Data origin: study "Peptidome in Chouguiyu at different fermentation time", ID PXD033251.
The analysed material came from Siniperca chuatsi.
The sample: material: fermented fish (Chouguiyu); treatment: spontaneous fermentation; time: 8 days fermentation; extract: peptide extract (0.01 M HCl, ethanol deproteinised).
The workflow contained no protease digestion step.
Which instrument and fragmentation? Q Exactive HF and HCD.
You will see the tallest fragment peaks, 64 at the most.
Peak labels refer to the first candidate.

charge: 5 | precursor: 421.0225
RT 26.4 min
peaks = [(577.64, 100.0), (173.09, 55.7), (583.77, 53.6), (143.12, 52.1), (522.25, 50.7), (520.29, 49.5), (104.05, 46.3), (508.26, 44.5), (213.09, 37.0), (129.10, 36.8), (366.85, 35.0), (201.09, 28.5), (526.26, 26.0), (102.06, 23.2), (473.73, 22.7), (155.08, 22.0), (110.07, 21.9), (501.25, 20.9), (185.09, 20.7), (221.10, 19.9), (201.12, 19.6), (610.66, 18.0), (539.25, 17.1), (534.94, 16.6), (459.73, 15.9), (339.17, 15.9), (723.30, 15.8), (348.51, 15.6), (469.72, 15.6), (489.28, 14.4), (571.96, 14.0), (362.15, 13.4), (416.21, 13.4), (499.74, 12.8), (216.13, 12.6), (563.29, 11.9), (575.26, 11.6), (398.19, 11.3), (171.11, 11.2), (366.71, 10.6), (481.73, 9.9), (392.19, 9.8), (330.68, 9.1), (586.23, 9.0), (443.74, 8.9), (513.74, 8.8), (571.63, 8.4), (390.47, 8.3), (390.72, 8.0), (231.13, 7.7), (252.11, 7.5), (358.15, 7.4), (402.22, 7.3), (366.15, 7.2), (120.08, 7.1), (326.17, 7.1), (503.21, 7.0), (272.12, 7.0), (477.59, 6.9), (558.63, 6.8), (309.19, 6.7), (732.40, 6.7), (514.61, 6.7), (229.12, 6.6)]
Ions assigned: 489.28 (y4), 309.19 (y5++), 732.40 (y6), 366.71 (y6++), 520.29 (y12+++), 558.63 (y13+++), 577.64 (y14+++), 610.66 (y15+++), 201.09 (b2), 272.12 (b3), 129.10 (y1-H2O), 173.09 (a2), 102.06 (Imm-E)
Candidates:
  AEAVGDWRKNIEDKADRK, 0.90
Chemical formula: C89H145N29O30
Share of listed intensity explained: 29%
Bond coverage: 8 of 17
Protein: Troponin I (B9VJM2)
Position in protein: 148-165
Residues whose order the peaks leave open: A1-E2, W7-E12, A15-K18